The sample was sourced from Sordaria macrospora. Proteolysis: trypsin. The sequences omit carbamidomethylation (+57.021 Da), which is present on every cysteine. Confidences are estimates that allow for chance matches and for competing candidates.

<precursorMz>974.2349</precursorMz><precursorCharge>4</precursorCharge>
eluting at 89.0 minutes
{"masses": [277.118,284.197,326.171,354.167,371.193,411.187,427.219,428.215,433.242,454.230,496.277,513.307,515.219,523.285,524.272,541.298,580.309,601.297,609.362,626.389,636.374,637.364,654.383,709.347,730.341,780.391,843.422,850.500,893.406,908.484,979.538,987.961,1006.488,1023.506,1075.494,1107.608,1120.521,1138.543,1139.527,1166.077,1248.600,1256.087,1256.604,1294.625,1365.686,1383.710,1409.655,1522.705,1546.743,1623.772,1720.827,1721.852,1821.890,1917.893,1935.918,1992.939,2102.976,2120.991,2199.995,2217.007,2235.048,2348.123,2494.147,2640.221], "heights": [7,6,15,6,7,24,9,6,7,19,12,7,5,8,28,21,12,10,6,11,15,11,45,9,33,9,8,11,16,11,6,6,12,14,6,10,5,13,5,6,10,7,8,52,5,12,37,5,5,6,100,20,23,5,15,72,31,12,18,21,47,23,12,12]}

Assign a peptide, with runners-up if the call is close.
QELGLLPVEQFEYLNQGNTPTIDGVDDKAEFNATK
How sure: secure, 99%
Competing matches: none

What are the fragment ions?
277.12  internal-FE
284.20  internal-LGL
326.17  internal-PVE
354.17  b3-NH3
371.19  b3
411.19  b4-NH3
427.22  internal-PTID
428.22  b4
433.24  y4
454.23  internal-PVEQ
523.29  b5-H2O
524.27  b5-NH3
541.30  b5
580.31  y5
601.30  internal-PVEQF
626.39  a6
636.37  b6-H2O
637.36  b6-NH3
654.38  b6
709.35  y6
730.34  internal-PVEQFE
780.39  y7
850.50  b8
908.48  y8
979.54  b9
987.96  y19-H2O++
1006.49  y9-NH3
1023.51  y9
1107.61  b10
1120.52  y10-H2O
1138.54  y10
1166.08  y22-NH3++
1256.09  y23++
1294.63  y12
1365.69  b12-H2O
1383.71  b12
1409.66  y13
1522.71  y27++
1623.77  y15
1720.83  y16
1821.89  y17
1917.89  y18-H2O
1935.92  y18
1992.94  y19
2102.98  y20-H2O
2120.99  y20
2217.01  y21-H2O
2235.05  y21
2348.12  y22
2494.15  y23-NH3
2640.22  y24

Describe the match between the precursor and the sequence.
m/z calculated: 974.2324. Resulting error: +2.5 ppm.

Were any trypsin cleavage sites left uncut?
No cut occurred after K28, so the count is 1.